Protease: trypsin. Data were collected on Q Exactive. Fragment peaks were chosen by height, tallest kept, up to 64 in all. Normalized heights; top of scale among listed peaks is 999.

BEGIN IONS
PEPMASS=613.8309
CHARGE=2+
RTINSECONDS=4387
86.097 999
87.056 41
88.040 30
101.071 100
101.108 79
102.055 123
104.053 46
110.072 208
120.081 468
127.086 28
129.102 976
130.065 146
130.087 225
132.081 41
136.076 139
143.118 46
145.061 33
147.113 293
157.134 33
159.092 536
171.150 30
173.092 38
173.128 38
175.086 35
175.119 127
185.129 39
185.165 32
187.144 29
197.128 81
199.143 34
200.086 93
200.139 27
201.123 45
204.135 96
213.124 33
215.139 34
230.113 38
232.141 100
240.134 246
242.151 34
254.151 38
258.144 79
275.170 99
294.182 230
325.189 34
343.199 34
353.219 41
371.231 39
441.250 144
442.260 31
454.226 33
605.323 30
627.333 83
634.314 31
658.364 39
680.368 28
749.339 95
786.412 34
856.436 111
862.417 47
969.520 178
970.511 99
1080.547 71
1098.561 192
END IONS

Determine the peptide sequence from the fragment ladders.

For precursor m/z 613.8309 and charge 2+: neutral mass 1225.647 Da.

y ions: C-terminus first, starting mass water plus a proton (19.018):
y1 147.113: +128.095 = K
y2 294.182: +147.069 = F
y3 441.250: +147.068 = F
y4 627.333: +186.083 = W
y6 856.436: +229.103 = maybe Q + T; order not shown
y7 969.520: +113.084 = L/I
y8 1098.561: +129.041 = E
Last y ion to whole peptide (MH+): 128.09 = K

The b ladder begins at 1.007 (a proton) and is read from the N-terminus:
b2 258.144: +257.137 = maybe E + K, or R + T; order not shown
b3 371.231: +113.087 = L/I
b ion 786.412: +415.181 = residues left unassigned
b ion 1080.547: +294.135 = tentatively F + F
Beyond the last b ion, up to the whole peptide (MH+, less water): 128.10 = K

Sequence with mass gaps: KEL(229.103 Da)WFFK. L is written for L/I.

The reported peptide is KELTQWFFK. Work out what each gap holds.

The gap of 229.103 is TQ, calculated 229.106.
Whole peptide: calculated 1225.650 Da, measured 1225.647.

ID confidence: 0.99
Fragment assignments:
86.097 imm L/I
101.071 imm Q
101.108 a1
102.055 imm E
120.081 imm F
129.102 y1-H2O
130.087 y1-NH3
147.113 y1
159.092 imm W
187.144 int LT-CO
197.128 int LT-H2O
215.139 int LT
230.113 int TQ
240.134 b2-H2O
258.144 b2
294.182 y2
325.189 int LTQ-H2O
343.199 int LTQ
353.219 b3-H2O
371.231 b3
441.250 y3
605.323 parent-NH3^2
627.333 y4
786.412 b6
856.436 y6
969.520 y7
1080.547 b8
1098.561 y8